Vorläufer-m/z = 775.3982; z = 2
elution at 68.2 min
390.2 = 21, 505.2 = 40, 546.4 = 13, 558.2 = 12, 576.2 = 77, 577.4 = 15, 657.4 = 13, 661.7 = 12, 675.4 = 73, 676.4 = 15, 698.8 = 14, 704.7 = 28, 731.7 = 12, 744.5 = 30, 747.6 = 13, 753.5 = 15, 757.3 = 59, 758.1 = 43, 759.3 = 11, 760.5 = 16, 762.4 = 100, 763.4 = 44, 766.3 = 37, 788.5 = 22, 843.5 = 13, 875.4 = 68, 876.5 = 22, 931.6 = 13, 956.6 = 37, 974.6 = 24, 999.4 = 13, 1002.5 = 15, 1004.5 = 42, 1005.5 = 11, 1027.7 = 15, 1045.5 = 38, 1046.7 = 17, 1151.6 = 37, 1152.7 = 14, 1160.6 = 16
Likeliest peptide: GIDIFEISVADGTGR
Certainty: very strong, 99%
Molecular formula: C67H108N18O24; Intensity explained: 70%; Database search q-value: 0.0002; Order taken from the database: G1-I4, S8-V9, G12-R15
Peaks accounted for: 390.2 -> y4, 505.2 -> y5, 546.4 -> b5, 558.2 -> y6-18, 576.2 -> y6, 577.4 -> y6 isotope, 657.4 -> b6-18 or y7-18, 675.4 -> y7 or b6, 762.4 -> y8, 763.4 -> y8 isotope, 766.3 -> prec-18^2+, 788.5 -> b7, 875.4 -> y9, 876.5 -> y9 isotope, 956.6 -> b9-18, 974.6 -> b9, 1004.5 -> y10, 1005.5 -> y10 isotope, 1045.5 -> b10, 1046.7 -> b10 isotope, 1151.6 -> y11, 1152.7 -> y11 isotope, 1160.6 -> b11

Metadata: The sample: run type: fraction series; organism: Methanosaeta and Candidatus Velamenicoccus archaeovorus (enrichment culture); material: cells; medium: methanogenic medium with limonene as carbon source; extract: 10 000 S pellet (10kS cells); fraction: gel slice 02. Proteolytic enzyme: trypsin. Instrument = LTQ Orbitrap Velos; fragmentation = CID. The fragment scans are low resolution (about ±0.5 m/z).